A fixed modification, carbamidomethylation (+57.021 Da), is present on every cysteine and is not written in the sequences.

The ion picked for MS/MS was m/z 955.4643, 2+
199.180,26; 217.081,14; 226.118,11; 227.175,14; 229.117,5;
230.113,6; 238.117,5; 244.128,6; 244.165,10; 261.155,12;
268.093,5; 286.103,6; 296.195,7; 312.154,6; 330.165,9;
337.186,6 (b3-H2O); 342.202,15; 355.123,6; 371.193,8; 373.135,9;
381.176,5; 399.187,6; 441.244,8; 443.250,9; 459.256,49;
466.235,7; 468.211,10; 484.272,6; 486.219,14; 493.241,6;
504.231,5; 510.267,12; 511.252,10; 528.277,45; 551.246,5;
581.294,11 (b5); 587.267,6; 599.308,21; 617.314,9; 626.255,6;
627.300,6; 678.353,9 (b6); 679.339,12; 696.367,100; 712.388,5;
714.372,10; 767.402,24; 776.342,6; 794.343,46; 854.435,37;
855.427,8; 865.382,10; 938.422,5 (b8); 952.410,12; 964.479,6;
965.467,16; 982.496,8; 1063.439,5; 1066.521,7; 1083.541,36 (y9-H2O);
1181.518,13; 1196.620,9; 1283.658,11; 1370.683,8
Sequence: EPKPEPMEEDLPENKK (confidence 55%)
Neutral mass: 1908.914 Da

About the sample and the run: Origin (species): Mus musculus. Experimental condition: strain: C57; material: sensorimotor cortex homogenate; treatment: alpha-synuclein preformed fibrils; time: 3 months post-injection; extract: phosphopeptide enrichment (PolyMAC). Proteolysis was carried out with trypsin. Setup: Orbitrap Fusion Lumos, HCD.